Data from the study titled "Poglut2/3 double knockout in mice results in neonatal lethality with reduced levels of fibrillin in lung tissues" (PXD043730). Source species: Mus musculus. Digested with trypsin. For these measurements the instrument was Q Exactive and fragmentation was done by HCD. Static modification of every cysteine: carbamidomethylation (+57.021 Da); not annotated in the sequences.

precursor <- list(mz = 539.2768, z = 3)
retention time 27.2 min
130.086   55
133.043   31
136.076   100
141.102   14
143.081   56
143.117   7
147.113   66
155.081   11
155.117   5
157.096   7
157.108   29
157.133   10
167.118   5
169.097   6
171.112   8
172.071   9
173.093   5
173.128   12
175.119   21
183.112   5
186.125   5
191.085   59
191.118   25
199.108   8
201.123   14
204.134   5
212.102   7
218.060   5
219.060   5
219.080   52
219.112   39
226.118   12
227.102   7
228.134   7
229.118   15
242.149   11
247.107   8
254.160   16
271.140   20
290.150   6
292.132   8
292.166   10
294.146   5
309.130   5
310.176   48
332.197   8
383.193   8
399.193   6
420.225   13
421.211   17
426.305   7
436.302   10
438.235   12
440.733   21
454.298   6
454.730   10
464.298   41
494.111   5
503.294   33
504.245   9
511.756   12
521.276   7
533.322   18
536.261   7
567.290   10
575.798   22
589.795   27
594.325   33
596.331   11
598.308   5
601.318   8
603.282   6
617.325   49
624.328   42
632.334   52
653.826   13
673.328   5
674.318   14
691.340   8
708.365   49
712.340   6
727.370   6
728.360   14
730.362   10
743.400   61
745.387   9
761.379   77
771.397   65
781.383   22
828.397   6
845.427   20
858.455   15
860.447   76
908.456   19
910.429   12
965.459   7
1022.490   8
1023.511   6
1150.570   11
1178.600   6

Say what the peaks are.
y1 (147.11) | y2 (310.18) | y3 (438.24) | y5 (594.33) | y6 (708.37) | y7 (845.43) | y12^2 (730.36) | b2 (254.16) | b4 (464.30) | b5 (624.33) | b6 (771.40) | b7 (908.46) | b7^2 (454.73) | b8 (1022.49) | b8^2 (511.76) | b10^2 (589.80) | b11^2 (653.83) | y1-NH3 (130.09) | y2-H2O (292.17) | y3-H2O (420.23) | y3-NH3 (421.21) | y6-NH3 (691.34) | y7-NH3 (828.40) | a4 (436.30) | a5 (596.33) | a6 (743.40) | internal-NGV (271.14) | internal-HNG (309.13) | C(cam) immonium (133.04) | Y immonium (136.08)

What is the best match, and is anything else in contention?
RPPLCFHNGVQYK, firm, 99%

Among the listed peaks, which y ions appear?
y1, y2, y3, y5, y6, y7 and y12.

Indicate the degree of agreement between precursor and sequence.
Error -0.2 ppm vs. calculated m/z 539.2769.

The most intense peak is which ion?
Assignment for m/z 136.076: Y immonium, i.e. the immonium ion of tyrosine.

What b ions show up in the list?
b2, b4, b5, b6, b7, b8, b10 and b11.